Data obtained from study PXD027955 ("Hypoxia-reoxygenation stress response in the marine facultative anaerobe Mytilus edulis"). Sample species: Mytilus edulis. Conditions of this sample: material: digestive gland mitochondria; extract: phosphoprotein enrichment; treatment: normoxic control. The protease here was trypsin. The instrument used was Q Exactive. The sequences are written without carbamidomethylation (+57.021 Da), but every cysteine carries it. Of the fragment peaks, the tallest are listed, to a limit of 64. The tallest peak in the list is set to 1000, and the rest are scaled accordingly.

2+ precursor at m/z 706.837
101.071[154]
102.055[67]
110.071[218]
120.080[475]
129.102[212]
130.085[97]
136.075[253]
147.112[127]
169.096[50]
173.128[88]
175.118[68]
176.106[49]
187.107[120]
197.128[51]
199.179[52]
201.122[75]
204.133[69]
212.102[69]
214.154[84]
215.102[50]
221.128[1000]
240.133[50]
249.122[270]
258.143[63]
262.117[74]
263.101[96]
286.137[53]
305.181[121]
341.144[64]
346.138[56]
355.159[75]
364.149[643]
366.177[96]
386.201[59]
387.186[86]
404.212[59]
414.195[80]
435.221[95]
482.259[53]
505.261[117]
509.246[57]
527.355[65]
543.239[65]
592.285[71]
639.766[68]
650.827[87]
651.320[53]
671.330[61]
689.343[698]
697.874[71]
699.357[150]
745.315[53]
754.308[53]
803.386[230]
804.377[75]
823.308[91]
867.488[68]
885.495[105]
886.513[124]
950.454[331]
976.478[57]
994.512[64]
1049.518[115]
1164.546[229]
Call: TFDVFNPSTQEK
Confidence: 99%
PTMs: none
Molecular formula: C63H93N15O22
Calculated monoisotopic mass: 1411.6620 Da
Explained intensity: 67%
Backbone bonds with an ion: 9 of 11
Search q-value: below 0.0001
Fragment matches:
221.128 → a2
689.343 → y6
364.149 → b3
120.080 → F immonium
950.454 → y8
249.122 → b2
803.386 → y7
1164.546 → y10
129.102 → y1-18
101.071 → Q immonium
147.112 → y1
187.107 → internal DV-28
505.261 → y4
1049.518 → y9
130.085 → y1-17
263.101 → internal FD
387.186 → y3-17
414.195 → internal PSTQ
262.117 → internal FN
592.285 → y5
212.102 → internal NP
102.055 → E immonium
543.239 → internal PSTQE
258.143 → y2-18
671.330 → y6-18
404.212 → y3
386.201 → y3-18
346.138 → b3-18
286.137 → internal PST
215.102 → internal DV